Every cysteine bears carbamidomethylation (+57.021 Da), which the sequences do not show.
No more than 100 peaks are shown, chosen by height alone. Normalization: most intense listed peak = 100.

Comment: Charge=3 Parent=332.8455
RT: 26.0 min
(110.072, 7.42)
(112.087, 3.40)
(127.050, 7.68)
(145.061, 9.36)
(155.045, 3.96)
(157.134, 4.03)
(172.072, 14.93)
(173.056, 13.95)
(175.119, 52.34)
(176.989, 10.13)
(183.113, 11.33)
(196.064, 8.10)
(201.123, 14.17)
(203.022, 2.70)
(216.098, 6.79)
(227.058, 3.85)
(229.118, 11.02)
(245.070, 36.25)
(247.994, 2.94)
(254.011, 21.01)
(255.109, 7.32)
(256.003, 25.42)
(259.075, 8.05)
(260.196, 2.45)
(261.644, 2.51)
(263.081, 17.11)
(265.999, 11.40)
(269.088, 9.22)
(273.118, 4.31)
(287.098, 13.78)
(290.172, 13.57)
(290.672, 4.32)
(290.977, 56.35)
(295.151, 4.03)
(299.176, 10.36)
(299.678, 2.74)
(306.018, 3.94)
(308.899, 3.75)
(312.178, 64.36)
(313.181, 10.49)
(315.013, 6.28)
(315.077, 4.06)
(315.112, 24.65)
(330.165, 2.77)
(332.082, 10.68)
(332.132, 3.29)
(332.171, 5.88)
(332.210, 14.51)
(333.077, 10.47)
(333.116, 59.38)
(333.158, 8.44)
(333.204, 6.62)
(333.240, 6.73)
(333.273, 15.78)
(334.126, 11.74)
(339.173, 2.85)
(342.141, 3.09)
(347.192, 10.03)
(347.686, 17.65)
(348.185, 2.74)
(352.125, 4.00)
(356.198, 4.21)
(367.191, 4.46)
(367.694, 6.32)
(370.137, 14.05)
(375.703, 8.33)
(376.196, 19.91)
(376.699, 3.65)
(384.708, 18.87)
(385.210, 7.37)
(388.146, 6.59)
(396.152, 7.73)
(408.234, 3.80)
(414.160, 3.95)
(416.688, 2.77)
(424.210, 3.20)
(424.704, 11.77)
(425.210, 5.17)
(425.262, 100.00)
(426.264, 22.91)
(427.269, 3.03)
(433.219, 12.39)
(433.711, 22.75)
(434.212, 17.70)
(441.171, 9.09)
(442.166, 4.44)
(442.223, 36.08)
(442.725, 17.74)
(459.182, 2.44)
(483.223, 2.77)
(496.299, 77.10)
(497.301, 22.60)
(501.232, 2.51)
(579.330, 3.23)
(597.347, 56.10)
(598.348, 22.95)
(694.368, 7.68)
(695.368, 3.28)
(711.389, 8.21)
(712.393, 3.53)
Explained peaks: 175.119 y1 | 312.178 y2 | 425.262 y3 | 496.299 y4 | 597.347 y5 | 299.176 y5++ | 711.389 y6 | 356.198 y6++ | 384.708 y7++ | 442.223 y8++ | 229.118 b2 | 501.232 b5 | 295.151 y2-NH3 | 408.234 y3-NH3 | 579.330 y5-H2O | 290.172 y5-H2O++ | 694.368 y6-NH3 | 347.192 y6-H2O++ | 347.686 y6-NH3++ | 375.703 y7-H2O++ | 376.196 y7-NH3++ | 433.219 y8-H2O++ | 433.711 y8-NH3++ | 483.223 b5-H2O | 201.123 a2 | 145.061 int DG-CO | 172.072 int GN | 173.056 int DG | 216.098 int NT | 255.109 int GNT-H2O | 273.118 int GNT | 287.098 int DGN | 388.146 int DGNT | 110.072 imm. H | 112.087 imm. R-NH3 | 290.672 y5-H2O++ iso1 | 299.678 y5++ iso1 | 313.181 y2 iso1 | 348.185 y6-NH3++ iso1 | 376.699 y7-NH3++ iso1 | 385.210 y7++ iso1 | 426.264 y3 iso1 | 427.269 y3 iso2 | 434.212 y8-NH3++ iso1 | 442.725 y8++ iso1 | 497.301 y4 iso1 | 598.348 y5 iso1 | 695.368 y6-NH3 iso1 | 712.393 y6 iso1
Peptide call: IDGNTALHR
Confidence: firm, 99%
Elemental formula: C41H69N15O14 | Monoisotopic mass: 995.5148 Da | Precursor error: -0.2 ppm | From protein: Calcium/calmodulin-dependent protein kinase type 1G (CAMK1G, Q96NX5) | Position in protein: 277-285 | Stretches of unproven order: none

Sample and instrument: Organism: Homo sapiens. Fragmentation: HCD.